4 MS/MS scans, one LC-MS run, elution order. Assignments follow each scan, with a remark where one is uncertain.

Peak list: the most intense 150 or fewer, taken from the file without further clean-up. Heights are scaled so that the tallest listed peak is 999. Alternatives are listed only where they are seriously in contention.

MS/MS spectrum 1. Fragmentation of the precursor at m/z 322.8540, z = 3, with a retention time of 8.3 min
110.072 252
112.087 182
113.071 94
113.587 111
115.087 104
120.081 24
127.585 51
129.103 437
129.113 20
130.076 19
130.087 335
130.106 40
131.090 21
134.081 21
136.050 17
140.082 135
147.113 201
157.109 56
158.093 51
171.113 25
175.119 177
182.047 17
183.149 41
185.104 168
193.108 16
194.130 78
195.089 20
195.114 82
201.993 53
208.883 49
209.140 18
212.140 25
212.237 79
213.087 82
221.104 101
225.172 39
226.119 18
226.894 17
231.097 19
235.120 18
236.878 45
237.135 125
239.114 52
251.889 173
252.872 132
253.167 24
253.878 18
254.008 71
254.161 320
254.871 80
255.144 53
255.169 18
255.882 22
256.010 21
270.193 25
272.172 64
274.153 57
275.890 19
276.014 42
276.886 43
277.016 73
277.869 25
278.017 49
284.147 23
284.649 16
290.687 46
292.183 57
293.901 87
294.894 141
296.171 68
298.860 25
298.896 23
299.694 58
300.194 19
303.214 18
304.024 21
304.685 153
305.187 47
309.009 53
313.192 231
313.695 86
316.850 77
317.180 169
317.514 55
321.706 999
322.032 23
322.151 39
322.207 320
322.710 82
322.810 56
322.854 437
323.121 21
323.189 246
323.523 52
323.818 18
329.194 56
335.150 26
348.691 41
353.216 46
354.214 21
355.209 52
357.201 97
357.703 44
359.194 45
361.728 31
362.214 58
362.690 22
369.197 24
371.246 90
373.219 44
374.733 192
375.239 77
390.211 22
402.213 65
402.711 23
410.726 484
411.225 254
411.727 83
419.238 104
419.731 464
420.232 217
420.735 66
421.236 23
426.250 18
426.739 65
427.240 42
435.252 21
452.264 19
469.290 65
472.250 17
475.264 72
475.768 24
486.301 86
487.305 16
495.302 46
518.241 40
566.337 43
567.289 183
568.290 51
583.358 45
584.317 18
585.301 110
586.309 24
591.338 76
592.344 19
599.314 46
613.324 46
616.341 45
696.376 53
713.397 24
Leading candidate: PRPTRPDK
Confidence in the match: high
Lower-ranked matches: none
Modified residues: none | Precursor error: -0.5 ppm | Protein: Large ribosomal subunit protein eL15 (RPL15, P61313) | Position in protein: 40-47 | Cleavage: one end was not made by the enzyme
Interpreted peaks: 147.113 [y1 +K] | 359.194 [y3 +PD] | 616.341 [y5 +TR] | 713.397 [y6 +P] | 357.201 [y6++] | 435.252 [y7++ +R] | 254.161 [b2 +PR] | 127.585 [b2++] | 452.264 [b4 +PT] | 304.685 [b5++ +R] | 353.216 [b6++ +P] | 410.726 [b7++ +D] | 129.103 [y1-H2O] | 130.087 [y1-NH3] | 599.314 [y5-NH3] | 348.691 [y6-NH3++] | 426.250 [y7-H2O++] | 426.739 [y7-NH3++] | 237.135 [b2-NH3] | 591.338 [b5-NH3] | 296.171 [b5-NH3++] | 402.213 [b7-NH3++] | 316.850 [precursor-H2O+++] | 317.180 [precursor-NH3+++] | 322.854 [precursor+++] | 355.209 [internal RPT] | 567.289 [internal PTRPD] | 112.087 [imm R-NH3] | 129.113 [imm R] | 131.090 [y1-NH3 M+1] | 305.187 [b5++ M+1] | 317.514 [precursor-NH3+++ M+1] | 323.189 [precursor+++ M+1] | 323.523 [precursor+++ M+2] | 357.703 [y6++ M+1] | 402.711 [b7-NH3++ M+1] | 411.225 [b7++ M+1] | 411.727 [b7++ M+2] | 427.240 [y7-NH3++ M+1] | 568.290 [internal PTRPD M+1] | 592.344 [b5-NH3 M+1]

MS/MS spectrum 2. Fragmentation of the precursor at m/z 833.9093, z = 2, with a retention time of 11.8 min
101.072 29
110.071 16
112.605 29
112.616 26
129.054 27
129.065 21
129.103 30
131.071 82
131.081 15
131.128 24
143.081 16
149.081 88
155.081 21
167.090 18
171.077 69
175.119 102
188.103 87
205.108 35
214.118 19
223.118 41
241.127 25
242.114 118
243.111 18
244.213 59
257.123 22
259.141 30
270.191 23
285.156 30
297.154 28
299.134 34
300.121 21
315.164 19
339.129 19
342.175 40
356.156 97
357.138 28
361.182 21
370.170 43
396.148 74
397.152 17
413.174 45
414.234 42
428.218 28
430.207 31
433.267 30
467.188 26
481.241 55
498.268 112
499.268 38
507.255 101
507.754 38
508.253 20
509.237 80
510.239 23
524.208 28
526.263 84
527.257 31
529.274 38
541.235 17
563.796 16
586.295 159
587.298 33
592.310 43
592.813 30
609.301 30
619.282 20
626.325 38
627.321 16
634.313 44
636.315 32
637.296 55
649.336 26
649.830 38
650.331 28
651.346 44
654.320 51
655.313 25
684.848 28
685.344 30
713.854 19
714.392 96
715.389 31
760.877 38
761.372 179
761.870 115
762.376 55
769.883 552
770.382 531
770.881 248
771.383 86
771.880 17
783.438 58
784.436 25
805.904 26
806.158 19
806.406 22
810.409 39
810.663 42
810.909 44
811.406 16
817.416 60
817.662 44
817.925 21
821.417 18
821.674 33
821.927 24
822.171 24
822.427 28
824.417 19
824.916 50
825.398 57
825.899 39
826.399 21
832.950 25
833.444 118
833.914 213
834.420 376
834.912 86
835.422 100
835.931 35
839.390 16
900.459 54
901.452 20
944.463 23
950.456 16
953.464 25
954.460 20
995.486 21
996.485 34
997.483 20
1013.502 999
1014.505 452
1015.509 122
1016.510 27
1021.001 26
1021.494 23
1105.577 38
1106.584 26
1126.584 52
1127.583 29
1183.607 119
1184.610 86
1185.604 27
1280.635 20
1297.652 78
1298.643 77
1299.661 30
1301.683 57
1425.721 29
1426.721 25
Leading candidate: unidentified

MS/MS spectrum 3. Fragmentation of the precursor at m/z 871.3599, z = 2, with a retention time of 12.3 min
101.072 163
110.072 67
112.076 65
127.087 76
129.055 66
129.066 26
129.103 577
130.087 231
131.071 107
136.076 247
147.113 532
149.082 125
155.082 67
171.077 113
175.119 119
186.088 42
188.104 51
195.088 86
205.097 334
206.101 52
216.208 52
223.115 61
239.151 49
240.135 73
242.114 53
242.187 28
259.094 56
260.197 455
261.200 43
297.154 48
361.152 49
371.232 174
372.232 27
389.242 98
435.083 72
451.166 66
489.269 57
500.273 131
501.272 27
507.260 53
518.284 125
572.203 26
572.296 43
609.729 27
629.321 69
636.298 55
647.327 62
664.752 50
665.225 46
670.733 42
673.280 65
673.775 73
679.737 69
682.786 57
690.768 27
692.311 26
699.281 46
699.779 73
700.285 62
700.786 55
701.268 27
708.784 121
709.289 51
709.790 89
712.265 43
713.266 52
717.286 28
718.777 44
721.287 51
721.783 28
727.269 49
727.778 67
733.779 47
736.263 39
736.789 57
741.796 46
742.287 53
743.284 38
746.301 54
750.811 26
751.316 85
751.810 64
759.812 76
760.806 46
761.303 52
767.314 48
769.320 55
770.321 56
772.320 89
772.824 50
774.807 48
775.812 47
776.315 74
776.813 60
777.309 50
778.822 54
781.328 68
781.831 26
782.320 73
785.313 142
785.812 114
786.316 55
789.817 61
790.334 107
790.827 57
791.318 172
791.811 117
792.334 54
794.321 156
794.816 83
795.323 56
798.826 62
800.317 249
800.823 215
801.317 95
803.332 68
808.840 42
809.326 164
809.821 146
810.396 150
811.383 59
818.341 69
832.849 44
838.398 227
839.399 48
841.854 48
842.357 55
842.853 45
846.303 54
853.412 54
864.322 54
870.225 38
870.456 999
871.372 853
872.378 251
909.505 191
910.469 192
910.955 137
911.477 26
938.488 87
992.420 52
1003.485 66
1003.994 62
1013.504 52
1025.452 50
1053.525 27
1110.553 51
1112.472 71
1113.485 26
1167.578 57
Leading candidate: YSQKEDKYEEEIK with an iron(III) ion in place of three protons (+52.911 Da); the site is not settled
Confidence in the match: fairly high
Lower-ranked matches: none
Interpreted peaks: 147.113 [y1 +K] | 260.197 [y2 +I] | 389.242 [y3 +E] | 518.284 [y4 +E] | 647.327 [y5 +E] | 810.396 [y6 +Y] | 938.488 [y7 +K] | 1053.525 [y8 +D] | 507.260 [b4] | 129.103 [y1-H2O] | 130.087 [y1-NH3] | 242.187 [y2-H2O] | 371.232 [y3-H2O] | 500.273 [y4-H2O] | 629.321 [y5-H2O] | 609.729 [y9-NH3++] | 673.280 [y10-H2O++] | 673.775 [y10-NH3++] | 781.328 [y12-NH3++] | 361.152 [b3-H2O] | 101.072 [imm Q] | 136.076 [imm Y] | 261.200 [y2 M+1] | 372.232 [y3-H2O M+1] | 501.272 [y4-H2O M+1] | 781.831 [y12-NH3++ M+1]

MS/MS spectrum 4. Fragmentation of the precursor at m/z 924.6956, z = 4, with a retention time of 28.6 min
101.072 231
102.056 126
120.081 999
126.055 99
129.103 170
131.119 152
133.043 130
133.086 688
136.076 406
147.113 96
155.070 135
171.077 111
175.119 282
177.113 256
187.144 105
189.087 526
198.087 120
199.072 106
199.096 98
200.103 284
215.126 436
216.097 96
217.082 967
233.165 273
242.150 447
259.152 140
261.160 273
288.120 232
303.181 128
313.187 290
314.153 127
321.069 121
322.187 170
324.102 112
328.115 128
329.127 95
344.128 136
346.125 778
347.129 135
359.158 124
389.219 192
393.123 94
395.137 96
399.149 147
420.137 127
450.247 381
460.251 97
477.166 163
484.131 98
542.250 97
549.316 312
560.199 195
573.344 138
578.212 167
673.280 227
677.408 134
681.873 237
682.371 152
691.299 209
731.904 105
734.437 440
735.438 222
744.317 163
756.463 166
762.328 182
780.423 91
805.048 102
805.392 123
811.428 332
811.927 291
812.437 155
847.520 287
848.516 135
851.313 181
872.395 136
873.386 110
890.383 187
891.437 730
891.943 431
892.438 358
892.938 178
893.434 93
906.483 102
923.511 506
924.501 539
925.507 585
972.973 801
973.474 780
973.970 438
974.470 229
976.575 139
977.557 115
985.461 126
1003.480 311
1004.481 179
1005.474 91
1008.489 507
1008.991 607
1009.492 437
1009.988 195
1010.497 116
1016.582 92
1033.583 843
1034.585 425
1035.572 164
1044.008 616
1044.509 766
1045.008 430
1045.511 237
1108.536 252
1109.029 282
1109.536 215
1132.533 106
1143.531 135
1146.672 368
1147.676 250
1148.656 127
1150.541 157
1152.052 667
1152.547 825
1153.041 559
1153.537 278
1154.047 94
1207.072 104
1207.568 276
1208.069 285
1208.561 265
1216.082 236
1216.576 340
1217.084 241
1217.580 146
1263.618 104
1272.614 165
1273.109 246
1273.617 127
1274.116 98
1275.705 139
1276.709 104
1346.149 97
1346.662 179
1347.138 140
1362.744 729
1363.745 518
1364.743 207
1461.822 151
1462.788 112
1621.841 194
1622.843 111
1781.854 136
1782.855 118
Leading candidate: SEEMTLAQLFLQSEAAYC[Carbamidomethyl]C[Carbamidomethyl]VSELGELGKVQFR as its M+2 isotope
Confidence in the match: high
Lower-ranked matches: none
Modified residues: carbamidomethylation on C18 and carbamidomethylation on C19
Interpreted peaks: 175.119 [y1 +R] | 322.187 [y2 +F] | 450.247 [y3 +Q] | 549.316 [y4 +V] | 677.408 [y5 +K] | 734.437 [y6 +G] | 847.520 [y7 +L] | 976.575 [y8 +E] | 1033.583 [y9 +G] | 1146.672 [y10 +L] | 1275.705 [y11 +E] | 1362.744 [y12 +S] | 681.873 [y12++] | 1461.822 [y13 +V] | 1621.841 [y14 +C[Carbamidomethyl]] | 811.428 [y14++] | 1781.854 [y15 +C[Carbamidomethyl]] | 891.437 [y15++] | 972.973 [y16++ +Y] | 1008.489 [y17++ +A] | 1044.008 [y18++ +A] | 1108.536 [y19++ +E] | 1152.052 [y20++ +S] | 1216.082 [y21++ +Q] | 1272.614 [y22++ +L] | 1346.149 [y23++ +F] | 217.082 [b2 +SE] | 346.125 [b3 +E] | 477.166 [b4 +M] | 578.212 [b5 +T] | 691.299 [b6 +L] | 762.328 [b7 +A] | 890.383 [b8 +Q] | 1003.480 [b9 +L] | 1150.541 [b10 +F] | 1263.618 [b11 +L] | 1143.531 [y20-NH3++] | 1207.072 [y21-H2O++] | 1207.568 [y21-NH3++] | 199.072 [b2-H2O] | 328.115 [b3-H2O] | 560.199 [b5-H2O] | 673.280 [b6-H2O] | 744.317 [b7-H2O] | 872.395 [b8-H2O] | 985.461 [b9-H2O] | 1132.533 [b10-H2O] | 189.087 [a2] | 198.087 [internal QS-H2O] | 200.103 [internal AQ] | 216.097 [internal QS] | 233.165 [internal LF-CO] | 242.150 [internal QL] | 261.160 [internal LF] | 288.120 [internal SEA] | 313.187 [internal LAQ] | 321.069 [internal C[Carbamidomethyl]C[Carbamidomethyl]] | 324.102 [internal YC[Carbamidomethyl]] | 359.158 [internal SEAA] | 389.219 [internal QLF] | 395.137 [internal AYC[Carbamidomethyl]] | 420.137 [internal C[Carbamidomethyl]C[Carbamidomethyl]V] | 484.131 [internal YC[Carbamidomethyl]C[Carbamidomethyl]] | 101.072 [imm Q] | 102.056 [imm E] | 120.081 [imm F] | 133.043 [imm C(cam)] | 136.076 [imm Y] | 347.129 [b3 M+1] | 682.371 [y12++ M+1] | 735.438 [y6 M+1] | 811.927 [y14++ M+1] | 848.516 [y7 M+1] | 891.943 [y15++ M+1] | 892.438 [y15++ M+2] | 892.938 [y15++ M+3] | 973.474 [y16++ M+1] | 973.970 [y16++ M+2] | 974.470 [y16++ M+3] | 1004.481 [b9 M+1] | 1008.991 [y17++ M+1] | 1009.492 [y17++ M+2] | 1009.988 [y17++ M+3] | 1034.585 [y9 M+1] | 1044.509 [y18++ M+1] | 1045.008 [y18++ M+2] | 1045.511 [y18++ M+3] | 1109.029 [y19++ M+1] | 1109.536 [y19++ M+2] | 1147.676 [y10 M+1] | 1152.547 [y20++ M+1] | 1153.041 [y20++ M+2] | 1153.537 [y20++ M+3] | 1208.069 [y21-NH3++ M+1] | 1208.561 [y21-NH3++ M+2] | 1216.576 [y21++ M+1] | 1217.084 [y21++ M+2] | 1217.580 [y21++ M+3] | 1273.109 [y22++ M+1] | 1273.617 [y22++ M+2] | 1274.116 [y22++ M+3] | 1276.709 [y11 M+1] | 1346.662 [y23++ M+1] | 1363.745 [y12 M+1] | 1364.743 [y12 M+2] | 1622.843 [y14 M+1] | 1782.855 [y15 M+1]

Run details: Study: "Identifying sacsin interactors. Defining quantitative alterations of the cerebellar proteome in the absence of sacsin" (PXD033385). Species listed for the study: Homo sapiens and Mus musculus. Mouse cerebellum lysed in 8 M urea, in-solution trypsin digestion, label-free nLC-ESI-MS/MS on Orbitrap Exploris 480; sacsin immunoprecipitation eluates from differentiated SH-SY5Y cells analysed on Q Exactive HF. Sample conditions: strain: SH-SY5Y; material: SH-SY5Y cells differentiated into neurons; genotype: wild type; treatment: anti-sacsin immunoprecipitation; extract: sacsin immunoprecipitation eluate; method: Q Exactive HF. Protease used: trypsin. Fragmented by HCD.